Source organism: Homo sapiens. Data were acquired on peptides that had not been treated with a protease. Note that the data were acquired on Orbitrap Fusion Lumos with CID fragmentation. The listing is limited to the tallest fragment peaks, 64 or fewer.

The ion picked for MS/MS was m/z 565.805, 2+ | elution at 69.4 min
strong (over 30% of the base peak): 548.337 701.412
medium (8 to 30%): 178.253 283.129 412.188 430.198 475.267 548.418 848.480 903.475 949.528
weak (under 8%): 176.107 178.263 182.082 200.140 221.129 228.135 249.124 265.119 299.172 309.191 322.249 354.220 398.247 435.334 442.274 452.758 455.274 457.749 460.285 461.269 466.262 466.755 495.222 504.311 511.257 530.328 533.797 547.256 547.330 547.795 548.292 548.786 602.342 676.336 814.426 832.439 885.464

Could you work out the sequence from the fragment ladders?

With m/z 565.805 and charge 2+, the precursor has a neutral mass of 1129.595 Da.

y series, read from the C-terminus, starting from water plus a proton (19.018):
y1 182.082: +163.064 = Y
y2 283.129: +101.047 = T
y3 430.198: +147.069 = F
y5 676.336: +246.138 = a mass that would fit F + V
y6 832.439: +156.103 = R
y7 903.475: +71.036 = A
The whole peptide (MH+) lies 227.13 above the last y ion, matching a mass that would fit A + R, or L/I + N, or Q + V

Beginning at a proton (1.007), read the b ions from the N-terminus:
b2 228.135: +227.128 = a mass that would fit A + R, or L/I + N, or Q + V
b3 299.172: +71.037 = A
b4 455.274: +156.102 = R
b5 602.342: +147.068 = F
b6 701.412: +99.070 = V
b7 848.480: +147.068 = F
b8 949.528: +101.048 = T
Subtracting water and the last b ion from MH+: 163.06 = Y

Reading, N- to C-terminus: {227.128}ARFVFTY (unresolved stretches are given as masses).

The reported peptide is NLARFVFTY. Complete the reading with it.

The gap of 227.128 is NL, calculated 227.127.
Calculated mass 1129.592 Da; observed 1129.595 Da.

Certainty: secure, 99%
Marked peaks:
y1: 182.082
y2: 283.129
y3: 430.198
y5: 676.336
y6: 832.439
y7: 903.475
b2: 228.135
b3: 299.172
b4: 455.274
b5: 602.342
b6: 701.412
b7: 848.480
b8: 949.528
b8^2: 475.267
y2-H2O: 265.119
y3-H2O: 412.188
y4-H2O: 511.257
y6-H2O: 814.426
y7-H2O: 885.464
b8-H2O^2: 466.262
b8-NH3^2: 466.755
a2: 200.140
int. FT-CO: 221.129
int. FT: 249.124